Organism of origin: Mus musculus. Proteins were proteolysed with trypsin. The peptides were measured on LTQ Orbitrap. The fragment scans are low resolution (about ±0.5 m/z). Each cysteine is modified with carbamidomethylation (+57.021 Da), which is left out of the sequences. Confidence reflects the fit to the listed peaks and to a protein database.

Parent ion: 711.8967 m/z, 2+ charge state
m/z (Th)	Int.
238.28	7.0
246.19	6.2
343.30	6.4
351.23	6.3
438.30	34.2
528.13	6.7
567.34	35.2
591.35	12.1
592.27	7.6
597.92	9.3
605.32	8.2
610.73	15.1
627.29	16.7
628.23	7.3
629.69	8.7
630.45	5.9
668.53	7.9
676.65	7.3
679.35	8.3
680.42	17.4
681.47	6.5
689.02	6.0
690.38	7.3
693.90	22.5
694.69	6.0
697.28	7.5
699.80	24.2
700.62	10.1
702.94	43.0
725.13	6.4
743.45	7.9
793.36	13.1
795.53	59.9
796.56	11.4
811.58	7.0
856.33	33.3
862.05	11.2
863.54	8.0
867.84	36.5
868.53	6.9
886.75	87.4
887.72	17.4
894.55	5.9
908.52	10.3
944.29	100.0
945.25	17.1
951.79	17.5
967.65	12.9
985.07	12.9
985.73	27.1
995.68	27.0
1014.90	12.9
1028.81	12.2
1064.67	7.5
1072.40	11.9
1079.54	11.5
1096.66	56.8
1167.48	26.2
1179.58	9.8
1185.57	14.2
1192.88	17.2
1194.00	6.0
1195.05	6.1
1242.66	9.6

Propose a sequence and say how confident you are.
AAAITSDLLESLGR[Label:13C(6)], probability 99%

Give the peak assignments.
238.28  y2
351.23  y3
438.30  y4
567.34  y5
605.32  y11++
676.65  y13++
680.42  y6
681.47  y6 13C
702.94  precursor-H2O++
743.45  b8
793.36  y7
856.33  b9
908.52  y8
967.65  b10-H2O
985.73  b10
995.68  y9
1072.40  b11
1079.54  y10-NH3
1096.66  y10
1185.57  b12
1242.66  b13

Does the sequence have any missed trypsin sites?
No.